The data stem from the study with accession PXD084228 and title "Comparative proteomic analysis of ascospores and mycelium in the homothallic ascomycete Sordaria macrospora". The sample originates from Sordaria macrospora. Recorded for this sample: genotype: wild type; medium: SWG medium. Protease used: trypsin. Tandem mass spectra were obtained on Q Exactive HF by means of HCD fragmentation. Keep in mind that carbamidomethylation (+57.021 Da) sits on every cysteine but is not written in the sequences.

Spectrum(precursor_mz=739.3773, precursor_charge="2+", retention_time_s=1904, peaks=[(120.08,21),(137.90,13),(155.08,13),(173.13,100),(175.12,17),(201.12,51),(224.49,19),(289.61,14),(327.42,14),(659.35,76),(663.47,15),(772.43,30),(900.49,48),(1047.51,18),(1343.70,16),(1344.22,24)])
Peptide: SLTEM(+15.99)QIEQNLR
Confidence: 90%
Elemental formula: C60H104N18O23S | Explained intensity: 70% | Bond coverage: 6 of 11 | Organism: Sordaria macrospora | Observed mass: 1476.740 Da | Order not shown by the fragments: S1-L2, T3-E4, E8-L11
Interpreted peaks: a2 (173.13) | y1 (175.12) | b2 (201.12) | y5 (659.35) | y6 (772.43) | y7 (900.49) | y8 (1047.51)